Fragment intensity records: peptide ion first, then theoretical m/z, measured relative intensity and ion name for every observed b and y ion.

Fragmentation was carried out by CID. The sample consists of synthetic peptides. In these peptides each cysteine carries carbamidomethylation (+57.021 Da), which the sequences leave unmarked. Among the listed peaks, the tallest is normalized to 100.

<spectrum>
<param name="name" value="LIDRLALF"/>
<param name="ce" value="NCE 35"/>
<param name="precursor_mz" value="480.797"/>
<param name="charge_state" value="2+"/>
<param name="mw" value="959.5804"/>
<mz_values>166.086 227.175 279.170 306.197 341.716 342.202 350.207 367.713 398.258 424.255 463.292 611.388 619.393 682.425 734.420 795.509</mz_values>
<intensity_values>55.0 12.0 27.0 2.0 9.0 7.0 5.0 6.0 57.0 14.0 100.0 4.0 6.0 29.0 42.0 81.0</intensity_values>
<ann>"y1" "b2" "y2" "b5(2+)" "b6(2+)" "b3" "y3" "y6(2+)" "b7(2+)" "y7(2+)" "y4" "b5" "y5" "b6" "y6" "b7"</ann>
</spectrum>

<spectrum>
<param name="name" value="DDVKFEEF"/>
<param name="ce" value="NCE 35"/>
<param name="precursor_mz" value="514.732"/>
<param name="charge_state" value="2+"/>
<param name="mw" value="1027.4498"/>
<mz_values>166.086 231.061 295.129 330.130 399.705 424.171 432.193 457.219 458.225 571.240 605.293 699.335 734.336 798.403 863.378</mz_values>
<intensity_values>23.0 14.0 8.0 15.0 1.0 3.0 9.0 3.0 7.0 14.0 5.0 46.0 25.0 30.0 100.0</intensity_values>
<ann>"y1" "b2" "y2" "b3" "y6(2+)" "y3" "b7(2+)" "y7(2+)" "b4" "y4" "b5" "y5" "b6" "y6" "b7"</ann>
</spectrum>

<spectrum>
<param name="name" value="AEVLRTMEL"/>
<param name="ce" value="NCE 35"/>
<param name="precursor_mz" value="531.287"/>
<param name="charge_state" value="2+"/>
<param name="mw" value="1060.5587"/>
<mz_values>201.087 261.145 285.174 300.155 392.185 401.218 413.239 431.247 465.739 493.233 495.768 569.341 649.334 670.388 762.418 801.429 861.486 930.471</mz_values>
<intensity_values>16.0 11.0 3.0 11.0 5.0 6.0 6.0 17.0 100.0 9.0 4.0 15.0 19.0 6.0 22.0 44.0 28.0 33.0</intensity_values>
<ann>"b2" "y2" "b5(2+)" "b3" "y3" "b7(2+)" "b4" "y7(2+)" "b8(2+)" "y4" "y8(2+)" "b5" "y5" "b6" "y6" "b7" "y7" "b8"</ann>
</spectrum>

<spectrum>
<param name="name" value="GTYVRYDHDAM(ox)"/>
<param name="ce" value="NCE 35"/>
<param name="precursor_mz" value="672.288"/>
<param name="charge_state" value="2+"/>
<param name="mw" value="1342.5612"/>
<mz_values>237.090 352.117 462.187 489.176 496.733 511.722 554.246 577.309 589.765 593.253 604.203 643.777 740.373 767.266 855.400 923.368 992.458 1022.436 1107.485 1178.522 1185.499</mz_values>
<intensity_values>6.0 4.0 1.0 12.0 6.0 3.0 44.0 12.0 100.0 11.0 4.0 2.0 6.0 7.0 26.0 7.0 21.0 3.0 20.0 6.0 1.0</intensity_values>
<ann>"y2" "y3" "y7(2+)" "y4" "b8(2+)" "y8(2+)" "b9(2+)" "b5" "b10(2+)" "y9(2+)" "y5" "y10(2+)" "b6" "y6" "b7" "y7" "b8" "y8" "b9" "b10" "y9"</ann>
</spectrum>

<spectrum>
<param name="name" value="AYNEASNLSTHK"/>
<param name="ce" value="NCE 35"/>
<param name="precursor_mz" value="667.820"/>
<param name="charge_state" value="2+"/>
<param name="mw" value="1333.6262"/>
<mz_values>235.108 284.172 349.151 385.219 429.227 472.251 478.193 549.230 550.770 585.336 594.768 632.302 636.262 699.378 750.305 786.410 857.448 863.389 950.421 986.490 1051.469 1100.533 1188.528</mz_values>
<intensity_values>7.8 7.8 7.8 19.6 3.9 45.1 19.6 13.7 90.2 21.6 3.9 27.4 35.3 27.4 3.9 100.0 94.1 17.7 7.8 39.2 2.0 33.3 15.7</intensity_values>
<ann>"b2" "y2" "b3" "y3" "y8(2+)" "y4" "b4" "b5" "y10(2+)" "y5" "b11(2+)" "y11(2+)" "b6" "y6" "b7" "y7" "y8" "b8" "b9" "y9" "b10" "y10" "b11"</ann>
</spectrum>

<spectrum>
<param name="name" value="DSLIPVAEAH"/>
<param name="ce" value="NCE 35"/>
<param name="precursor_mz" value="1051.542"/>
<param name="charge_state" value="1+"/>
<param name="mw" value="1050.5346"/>
<mz_values>316.150 356.156 427.194 429.234 623.315 625.356 696.393 736.399 825.435 849.483 896.472 936.515</mz_values>
<intensity_values>1.0 2.0 10.0 2.0 100.0 2.0 4.0 9.0 14.0 5.0 25.0 32.0</intensity_values>
<ann>"b3" "y3" "y4" "b4" "y6" "b6" "b7" "y7" "b8" "y8" "b9" "y9"</ann>
</spectrum>